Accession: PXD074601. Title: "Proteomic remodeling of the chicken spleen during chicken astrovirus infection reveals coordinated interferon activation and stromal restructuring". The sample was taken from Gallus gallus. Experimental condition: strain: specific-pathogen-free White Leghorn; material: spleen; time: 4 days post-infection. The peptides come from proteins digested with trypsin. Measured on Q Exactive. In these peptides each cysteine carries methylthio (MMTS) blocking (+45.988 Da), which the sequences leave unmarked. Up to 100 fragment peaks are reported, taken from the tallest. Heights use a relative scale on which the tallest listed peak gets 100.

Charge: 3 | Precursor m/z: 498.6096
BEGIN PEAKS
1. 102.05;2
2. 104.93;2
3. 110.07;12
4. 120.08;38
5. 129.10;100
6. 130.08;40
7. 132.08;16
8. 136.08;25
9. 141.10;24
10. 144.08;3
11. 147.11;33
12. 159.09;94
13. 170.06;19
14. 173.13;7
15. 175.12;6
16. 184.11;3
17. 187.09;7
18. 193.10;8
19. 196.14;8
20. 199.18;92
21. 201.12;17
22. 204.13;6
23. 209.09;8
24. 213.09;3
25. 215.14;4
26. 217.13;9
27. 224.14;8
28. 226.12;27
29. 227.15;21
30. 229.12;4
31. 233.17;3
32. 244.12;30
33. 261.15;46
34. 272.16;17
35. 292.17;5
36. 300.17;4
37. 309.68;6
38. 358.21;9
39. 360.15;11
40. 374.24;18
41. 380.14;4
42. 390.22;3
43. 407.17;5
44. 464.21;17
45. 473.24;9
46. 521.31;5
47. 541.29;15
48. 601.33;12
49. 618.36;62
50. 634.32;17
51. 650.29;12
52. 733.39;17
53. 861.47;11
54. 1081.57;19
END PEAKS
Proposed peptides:
#1 ILWGYKDPFLNK	confident, 99%
Modified residues: none; Monoisotopic mass: 1492.8078 Da; Explained intensity: 66%; Cleavages seen: 9 of 11
Fragment ions: y1 147.11, y2 261.15, y3 374.24, y4 521.31, y5 618.36, y5++ 309.68, y6 733.39, y7 861.47, y9 1081.57, y9++ 541.29, y10++ 634.32, y1-H2O 129.10, y5-NH3 601.33, a2 199.18, DP internal 213.09, YK internal 292.17, LW internal 300.17, PFL internal 358.21, GYKD internal 464.21, DPFL internal 473.24, imm. F 120.08, imm. Y 136.08, imm. W 159.09